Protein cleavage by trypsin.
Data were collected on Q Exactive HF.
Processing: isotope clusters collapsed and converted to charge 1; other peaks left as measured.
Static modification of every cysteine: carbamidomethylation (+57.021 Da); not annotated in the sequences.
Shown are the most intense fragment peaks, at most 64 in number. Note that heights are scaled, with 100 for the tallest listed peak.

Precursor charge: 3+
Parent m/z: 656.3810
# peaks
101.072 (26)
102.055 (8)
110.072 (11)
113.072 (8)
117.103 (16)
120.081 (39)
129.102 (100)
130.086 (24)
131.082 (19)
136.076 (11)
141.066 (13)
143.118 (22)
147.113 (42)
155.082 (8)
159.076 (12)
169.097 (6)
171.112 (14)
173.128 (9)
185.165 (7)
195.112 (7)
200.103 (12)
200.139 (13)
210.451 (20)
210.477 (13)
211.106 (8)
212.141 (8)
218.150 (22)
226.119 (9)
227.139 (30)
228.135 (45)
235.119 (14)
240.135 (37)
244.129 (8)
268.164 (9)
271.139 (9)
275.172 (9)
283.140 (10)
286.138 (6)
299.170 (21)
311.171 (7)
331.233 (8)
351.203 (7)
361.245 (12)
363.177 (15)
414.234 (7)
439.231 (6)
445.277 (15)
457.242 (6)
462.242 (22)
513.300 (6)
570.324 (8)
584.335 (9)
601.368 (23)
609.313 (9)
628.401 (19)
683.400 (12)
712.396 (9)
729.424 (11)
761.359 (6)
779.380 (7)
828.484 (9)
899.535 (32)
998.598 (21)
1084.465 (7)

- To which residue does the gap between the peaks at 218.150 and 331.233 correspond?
  For a gap of 113.083, the match is leucine or isoleucine (L/I), with residue mass 113.084.

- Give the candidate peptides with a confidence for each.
  GTVQAVLGDKVAVQGVNIAK
Confidence in the match: 99%

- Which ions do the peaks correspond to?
  129.102 is y1-H2O, 147.113 is y1, 240.135 is b3-H2O, 899.535 is y9, 101.072 is imm Q, 130.086 is y1-NH3, 601.368 is y6, 218.150 is y2, 299.170 is int. VQA, 998.598 is y10, 131.082 is a2, 445.277 is y4, 200.139 is y2-H2O, 141.066 is b2-H2O, 159.076 is b2, 729.424 is y7, 712.396 is b15++, 584.335 is y6-NH3, 271.139 is int. GVN, 570.324 is b12++, 331.233 is y3, 414.234 is int. LGDK, 439.231 is b5-H2O, 457.242 is b5, 286.138 is int. LGD

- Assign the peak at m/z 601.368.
  The ion observed at m/z 601.368 is y6. It represents the last 6 residues (GVNIAK), charge 1+.

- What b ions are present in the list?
  b2, b5, b12 and b15.